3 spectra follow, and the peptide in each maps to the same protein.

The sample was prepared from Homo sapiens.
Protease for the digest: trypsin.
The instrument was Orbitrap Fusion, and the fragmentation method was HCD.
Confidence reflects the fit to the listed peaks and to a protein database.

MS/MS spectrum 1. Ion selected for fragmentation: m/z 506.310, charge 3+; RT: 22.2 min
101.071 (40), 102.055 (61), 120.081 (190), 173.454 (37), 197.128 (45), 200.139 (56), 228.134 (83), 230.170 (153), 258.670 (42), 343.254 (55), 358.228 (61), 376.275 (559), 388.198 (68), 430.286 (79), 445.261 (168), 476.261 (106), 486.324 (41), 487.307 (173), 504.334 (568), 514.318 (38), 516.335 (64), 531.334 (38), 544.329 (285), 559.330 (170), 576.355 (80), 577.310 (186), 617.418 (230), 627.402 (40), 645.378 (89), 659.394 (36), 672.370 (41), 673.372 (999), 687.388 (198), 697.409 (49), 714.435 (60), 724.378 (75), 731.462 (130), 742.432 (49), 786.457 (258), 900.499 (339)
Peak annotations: y1 +K(+229.16) 376.275, y2 +Q 504.334, y3 +L 617.418, y4 +N 731.462, b1 +(+229.16)-Q 358.228, b2 +S 445.261, b3 +V 544.329, b4 +E 673.372, b5 +I 786.457, b6 +N 900.499, y2-H2O 486.324, y4-NH3 714.435, a3 516.335, a4 645.378, int. IN-CO 200.139, int. IN 228.134, Q immonium 101.071, E immonium 102.055, cleaved tag 230.170
Shortlist:
- (+229.16)-QSVEINLQK(+229.16) - almost certain

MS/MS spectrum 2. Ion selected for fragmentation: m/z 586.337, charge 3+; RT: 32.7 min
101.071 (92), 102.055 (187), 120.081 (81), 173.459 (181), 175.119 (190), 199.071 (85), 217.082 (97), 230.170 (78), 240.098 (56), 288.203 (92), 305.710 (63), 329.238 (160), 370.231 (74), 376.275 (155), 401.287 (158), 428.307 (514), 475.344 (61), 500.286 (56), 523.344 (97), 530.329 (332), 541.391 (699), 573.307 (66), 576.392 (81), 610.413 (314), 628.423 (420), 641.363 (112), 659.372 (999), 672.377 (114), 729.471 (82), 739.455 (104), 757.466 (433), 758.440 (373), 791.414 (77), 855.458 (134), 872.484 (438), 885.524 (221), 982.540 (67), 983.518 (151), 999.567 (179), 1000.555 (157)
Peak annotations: y1 +R 175.119, y2 +L 288.203, y3 +L 401.287, y4 +E 530.329, y5 +E 659.372, y6 +V 758.440, y7 +N 872.484, b1 +(+229.16)-V 329.238, b2 +V 428.307, b3 +I 541.391, b4 +S 628.423, b5 +E 757.466, b6 +Q 885.524, b7 +N 999.567, y5-H2O 641.363, y7-NH3 855.458, y8-NH3 983.518, b4-H2O 610.413, b5-H2O 739.455, b7-NH3 982.540, a5 729.471, int. SE-H2O 199.071, int. SE 217.082, Q immonium 101.071, E immonium 102.055, cleaved tag 230.170
Shortlist:
- (+229.16)-VVISEQNVEELLR - almost certain

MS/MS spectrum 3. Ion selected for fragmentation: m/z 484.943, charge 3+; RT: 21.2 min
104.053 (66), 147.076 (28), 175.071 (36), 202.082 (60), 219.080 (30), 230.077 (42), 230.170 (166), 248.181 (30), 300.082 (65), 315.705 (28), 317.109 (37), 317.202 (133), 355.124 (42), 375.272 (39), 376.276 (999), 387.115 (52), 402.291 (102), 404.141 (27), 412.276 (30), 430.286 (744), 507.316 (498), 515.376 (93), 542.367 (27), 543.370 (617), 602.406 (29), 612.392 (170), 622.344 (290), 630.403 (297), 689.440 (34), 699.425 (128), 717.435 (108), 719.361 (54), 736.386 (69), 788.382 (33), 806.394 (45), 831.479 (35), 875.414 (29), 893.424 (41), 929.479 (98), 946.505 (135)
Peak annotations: y1 +K(+229.16) 376.276, y2 +M 507.316, y3 +D 622.344, y4 +N 736.386, b1 +(+229.16)-S 317.202, b2 +L 430.286, b3 +I 543.370, b4 +S 630.403, b5 +S 717.435, b6 +N 831.479, b7 +D 946.505, y4-NH3 719.361, y5-NH3 806.394, y6-NH3 893.424, b2-H2O 412.276, b4-H2O 612.392, b5-H2O 699.425, b7-NH3 929.479, a2 402.291, a3 515.376, a4 602.406, a5 689.440, int. SS-CO 147.076, int. SS 175.071, int. SN 202.082, int. ND 230.077, int. SND 317.109, int. SSND 404.141, M immonium 104.053, cleaved tag 230.170
Shortlist:
- (+229.16)-SLISSNDMK(+229.16) - almost certain

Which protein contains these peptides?
Calicin (CCIN, Q13939).

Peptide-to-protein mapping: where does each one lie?
SLISSNDMK (55-63), VVISEQNVEELLR (94-106), QSVEINLQK (486-494).

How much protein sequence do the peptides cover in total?
5% coverage, from 31 of 588 residues.